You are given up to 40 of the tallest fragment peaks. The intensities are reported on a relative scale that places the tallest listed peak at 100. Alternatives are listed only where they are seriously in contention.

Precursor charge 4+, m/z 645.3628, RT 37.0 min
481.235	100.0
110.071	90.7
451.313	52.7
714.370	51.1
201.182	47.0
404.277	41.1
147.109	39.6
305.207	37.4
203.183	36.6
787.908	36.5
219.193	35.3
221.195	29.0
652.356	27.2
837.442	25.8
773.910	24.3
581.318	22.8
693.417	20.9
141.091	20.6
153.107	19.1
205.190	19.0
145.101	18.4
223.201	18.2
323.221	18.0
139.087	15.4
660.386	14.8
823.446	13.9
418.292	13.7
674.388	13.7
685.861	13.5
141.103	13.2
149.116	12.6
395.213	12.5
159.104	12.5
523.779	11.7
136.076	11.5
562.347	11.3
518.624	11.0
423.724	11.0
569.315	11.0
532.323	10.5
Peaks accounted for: y1 451.313, y3 693.417, b1 404.277, b7^2 685.861, b8^2 714.370, b9^2 787.908, b10^2 837.442, y2-NH3 562.347
Candidate sequences:
#1 [+304.2054]-VC[+57.0215]GDSDK[+304.2054]GFVVINQK[+304.2054], probability 0.99
Modified residues: an iTRAQ 8-plex tag on the N-terminus, carbamidomethylation on C2, an iTRAQ 8-plex tag on K7 and an iTRAQ 8-plex tag on K15
Molecular formula: C92[13C]21H188N29[15N]3O33S
Calculated mass: 2577.4353 Da
Precursor error: -5.1 ppm
Bonds covered: 7 of 14
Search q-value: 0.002
Measured neutral mass: 2577.422 Da
Order not fixed by the main ion series: C2-K7, V11-I12, N13-Q14

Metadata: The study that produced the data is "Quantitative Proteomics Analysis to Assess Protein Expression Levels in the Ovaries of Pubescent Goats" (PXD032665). Species of origin: Capra hircus. Protein digestion was performed with trypsin. Tandem mass spectra were obtained on Q Exactive HF.